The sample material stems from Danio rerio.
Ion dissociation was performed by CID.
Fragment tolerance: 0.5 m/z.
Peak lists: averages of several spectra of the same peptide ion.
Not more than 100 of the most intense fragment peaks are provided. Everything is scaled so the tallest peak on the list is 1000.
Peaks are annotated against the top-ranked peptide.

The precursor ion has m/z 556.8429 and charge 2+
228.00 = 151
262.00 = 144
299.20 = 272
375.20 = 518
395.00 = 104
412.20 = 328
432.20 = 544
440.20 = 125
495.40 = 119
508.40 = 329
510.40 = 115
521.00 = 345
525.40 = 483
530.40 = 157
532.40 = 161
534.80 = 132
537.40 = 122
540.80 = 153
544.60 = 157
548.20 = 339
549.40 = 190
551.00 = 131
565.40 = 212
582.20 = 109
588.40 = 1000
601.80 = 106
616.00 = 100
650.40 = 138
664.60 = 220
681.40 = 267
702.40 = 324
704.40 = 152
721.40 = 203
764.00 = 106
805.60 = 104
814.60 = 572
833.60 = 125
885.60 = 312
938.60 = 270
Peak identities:
262.00: y2
375.20: y3
432.20: y4
588.40: y6
814.60: y8
885.60: y9
228.00: b2
299.20: b3
412.20: b4
525.40: b5
582.20: b6
681.40: b7
938.60: b10
565.40: b6-NH3
721.40: b8-NH3
833.60: b9-H2O
548.20: p-H2O²⁺
Putative peptide: NLALLGVGLSR
Confidence: very strong
Modifications: none
Calculated monoisotopic mass: 1111.6713 Da
Share of listed intensity explained: 62%
Backbone bonds with an ion: 9 of 10